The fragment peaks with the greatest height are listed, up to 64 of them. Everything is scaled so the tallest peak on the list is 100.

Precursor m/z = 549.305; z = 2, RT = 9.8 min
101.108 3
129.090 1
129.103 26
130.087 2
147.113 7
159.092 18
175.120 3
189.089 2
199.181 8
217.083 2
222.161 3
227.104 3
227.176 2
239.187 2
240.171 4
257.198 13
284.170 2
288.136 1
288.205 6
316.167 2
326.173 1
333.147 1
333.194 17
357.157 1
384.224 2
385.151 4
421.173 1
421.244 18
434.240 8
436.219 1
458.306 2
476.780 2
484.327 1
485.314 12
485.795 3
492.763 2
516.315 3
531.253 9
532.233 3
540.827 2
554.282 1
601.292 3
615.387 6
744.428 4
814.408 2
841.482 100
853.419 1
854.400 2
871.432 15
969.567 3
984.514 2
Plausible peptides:
1. IIGNVTSEHK (90%)
Modified residues: none | Formula: C47H80N14O16 | Monoisotopic mass: 1096.5877 Da | Cleavages seen: 6 of 9 | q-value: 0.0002 | Taxon: Methanococcus maripaludis | Measured neutral mass: 1096.595 Da | Order not shown by the fragments: N4-V5, T6-E8
Peaks accounted for: 101.11 is imm(K); 129.10 is y1-H2O; 130.09 is y1-NH3; 147.11 is y1; 199.18 is a2; 227.18 is b2; 284.17 is y2; 436.22 is y8(2+); 492.76 is y9(2+); 601.29 is y5; 814.41 is y7; 853.42 is y8-H2O; 854.40 is y8-NH3; 871.43 is y8; 984.51 is y9
Probable co-eluting peptide: KKPEVVEIR, charge 2, m/z 549.34; its peaks: 175.12 is y1; 257.20 is b2; 288.21 is y2; 516.32 is y4; 615.39 is y5; 744.43 is y6; 841.48 is y7

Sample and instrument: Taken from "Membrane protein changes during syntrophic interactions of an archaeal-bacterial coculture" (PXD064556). The study's record names Nitratidesulfovibrio vulgaris str. Hildenborough and Methanococcus maripaludis S2. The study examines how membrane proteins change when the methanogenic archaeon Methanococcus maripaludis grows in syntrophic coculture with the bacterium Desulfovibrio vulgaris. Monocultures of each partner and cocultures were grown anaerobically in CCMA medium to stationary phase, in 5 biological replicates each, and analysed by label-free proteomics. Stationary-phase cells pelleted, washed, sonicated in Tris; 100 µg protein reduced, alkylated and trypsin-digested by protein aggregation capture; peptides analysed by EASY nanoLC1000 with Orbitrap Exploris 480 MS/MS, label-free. Sample details: material: whole cells; medium: CCMA medium, anaerobic, 37 °C; time: stationary phase. Cleaved with trypsin. MS instrument: Orbitrap Exploris 480 | fragmentation: HCD.